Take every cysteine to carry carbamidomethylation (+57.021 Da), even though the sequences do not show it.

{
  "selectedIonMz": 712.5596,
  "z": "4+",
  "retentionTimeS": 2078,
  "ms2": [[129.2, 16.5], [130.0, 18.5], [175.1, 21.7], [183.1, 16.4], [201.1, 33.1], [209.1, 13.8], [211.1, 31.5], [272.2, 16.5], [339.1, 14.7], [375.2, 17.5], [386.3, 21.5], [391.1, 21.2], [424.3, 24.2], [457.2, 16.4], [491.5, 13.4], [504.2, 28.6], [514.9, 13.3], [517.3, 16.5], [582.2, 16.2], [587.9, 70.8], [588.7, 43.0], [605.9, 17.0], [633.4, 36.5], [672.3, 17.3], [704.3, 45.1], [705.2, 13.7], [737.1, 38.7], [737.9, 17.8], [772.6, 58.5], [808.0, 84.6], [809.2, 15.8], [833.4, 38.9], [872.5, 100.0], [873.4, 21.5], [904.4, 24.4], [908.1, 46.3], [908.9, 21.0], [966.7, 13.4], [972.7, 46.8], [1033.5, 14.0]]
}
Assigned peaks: 175.1 -> y1 | 375.2 -> y3 | 491.5 -> b13(3+) | 504.2 -> y4 | 517.3 -> y9(2+) | 582.2 -> b16(3+) | 605.9 -> b17(3+) | 633.4 -> y5 | 672.3 -> b12(2+) or b19(3+) | 704.3 -> y6 | 705.2 -> y6 M+1 | 737.1 -> b13(2+) | 772.6 -> b14(2+) | 808.0 -> b15(2+) | 833.4 -> y7 | 872.5 -> b16(2+) | 904.4 -> y8 | 908.1 -> b17(2+) | 972.7 -> b18(2+) | 1033.5 -> y9
Best hit: RGGEERVGEEDEEAAEAEAEAEEAER [very high, 99%]
Elemental formula: C111H175N35O53
Theoretical neutral mass: 2846.2074 Da
Matched intensity: 60%
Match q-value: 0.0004
Precursor neutral mass: 2846.209 Da
Stretches of unproven order: R1-E13, A24-E25

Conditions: The sample was taken from Homo sapiens. Recorded for this sample: material: cerebrospinal fluid; time: first demyelinating attack. Proteolysis: trypsin. Instrument = Orbitrap Fusion. Fragment masses are of low resolution, good to about 0.5 m/z.